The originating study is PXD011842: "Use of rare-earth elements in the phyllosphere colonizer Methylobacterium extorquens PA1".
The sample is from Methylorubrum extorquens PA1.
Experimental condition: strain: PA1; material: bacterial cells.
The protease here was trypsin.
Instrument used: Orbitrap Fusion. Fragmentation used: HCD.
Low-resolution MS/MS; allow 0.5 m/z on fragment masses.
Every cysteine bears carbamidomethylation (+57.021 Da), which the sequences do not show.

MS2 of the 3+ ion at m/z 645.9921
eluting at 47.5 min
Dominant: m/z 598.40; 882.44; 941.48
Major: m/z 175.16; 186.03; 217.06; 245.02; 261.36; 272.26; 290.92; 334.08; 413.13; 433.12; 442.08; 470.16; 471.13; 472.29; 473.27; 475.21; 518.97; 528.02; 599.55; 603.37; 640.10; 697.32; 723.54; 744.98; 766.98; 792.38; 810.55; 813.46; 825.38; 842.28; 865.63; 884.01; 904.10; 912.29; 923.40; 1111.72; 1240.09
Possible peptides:
* GPVGHGFASMLGQVQGHTR - secure
Elemental formula: C83H130N28O24S; Monoisotopic mass: 1934.9533 Da; Share of listed intensity explained: 62%; Bond coverage: 13 of 18; From protein: Formaldehyde activating enzyme homolog (fae, A0A2N9AUZ8); Position in protein: 37-55; Protein's organism: Methylorubrum extorquens; Observed mass: 1934.954 Da; Order not fixed by the main ion series: G1-V3, G6-A8, H17-T18
Explained peaks: 175.16 -> y1, 413.13 -> y3, 442.08 -> y8²⁺, 470.16 -> y4, 518.97 -> b11-H2O²⁺, 528.02 -> b11²⁺, 598.40 -> y5, 599.55 -> y5 isotope, 640.10 -> parent-H2O³⁺, 697.32 -> y6, 723.54 -> b8, 744.98 -> y14²⁺, 792.38 -> b9-H2O, 810.55 -> b9, 813.46 -> y15²⁺, 825.38 -> y7, 842.28 -> y16²⁺, 882.44 -> y8, 923.40 -> b10-H2O, 941.48 -> b10, 1111.72 -> b12